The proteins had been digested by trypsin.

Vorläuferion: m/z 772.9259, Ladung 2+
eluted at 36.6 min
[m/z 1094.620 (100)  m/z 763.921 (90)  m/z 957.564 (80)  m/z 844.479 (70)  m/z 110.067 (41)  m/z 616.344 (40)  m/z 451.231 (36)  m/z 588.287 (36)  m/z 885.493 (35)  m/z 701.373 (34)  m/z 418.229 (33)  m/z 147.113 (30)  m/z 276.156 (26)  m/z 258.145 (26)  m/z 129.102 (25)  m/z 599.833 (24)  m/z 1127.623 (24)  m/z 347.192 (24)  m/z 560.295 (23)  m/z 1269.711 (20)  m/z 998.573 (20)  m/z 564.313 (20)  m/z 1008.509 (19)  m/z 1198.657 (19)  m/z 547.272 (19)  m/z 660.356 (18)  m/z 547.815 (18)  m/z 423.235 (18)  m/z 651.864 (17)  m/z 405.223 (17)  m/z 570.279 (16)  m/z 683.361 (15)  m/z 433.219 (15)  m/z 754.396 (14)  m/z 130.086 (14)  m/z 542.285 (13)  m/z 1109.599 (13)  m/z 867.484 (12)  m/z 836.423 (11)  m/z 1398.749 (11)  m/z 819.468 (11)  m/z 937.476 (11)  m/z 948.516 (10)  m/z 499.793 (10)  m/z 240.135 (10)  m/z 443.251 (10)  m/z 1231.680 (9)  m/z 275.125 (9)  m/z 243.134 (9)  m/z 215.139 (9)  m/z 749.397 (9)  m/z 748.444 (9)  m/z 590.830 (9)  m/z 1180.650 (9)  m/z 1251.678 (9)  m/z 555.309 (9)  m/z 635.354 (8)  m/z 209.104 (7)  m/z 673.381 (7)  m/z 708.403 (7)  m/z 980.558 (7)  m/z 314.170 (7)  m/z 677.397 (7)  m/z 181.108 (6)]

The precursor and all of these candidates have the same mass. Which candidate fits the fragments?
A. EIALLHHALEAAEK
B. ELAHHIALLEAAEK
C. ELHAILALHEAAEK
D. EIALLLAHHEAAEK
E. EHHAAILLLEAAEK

The answer is B. How many b and y ions match? 24 for A, 29 for B, 22 for C, 20 for D and 18 for E.

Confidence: 99%
Ion assignments:
1094.620 y10
763.921 p-H2O++
957.564 y9
844.479 y8
616.344 y11++
451.231 b4
588.287 b5
885.493 b8
701.373 b6
418.229 y4
147.113 y1
276.156 y2
258.145 y2-H2O
129.102 y1-H2O
599.833 b11++
1127.623 b10
347.192 y3
560.295 a5
998.573 b9
564.313 b10++
1198.657 b11
547.272 y5
660.356 y6
547.815 y10++
423.235 a4
651.864 y12++
570.279 b5-H2O
683.361 b6-H2O
433.219 b4-H2O
754.396 b7-H2O
130.086 y1-NH3
867.484 b8-H2O
1398.749 b13
499.793 b9++
443.251 b8++
1231.680 y11
275.125 internal HH
243.134 b2
215.139 a2
590.830 b11-H2O++
1180.650 b11-H2O
1251.678 b12-H2O
555.309 b10-H2O++
635.354 b12++
209.104 internal AH
673.381 a6
708.403 y13++
314.170 b3
181.108 internal AH-CO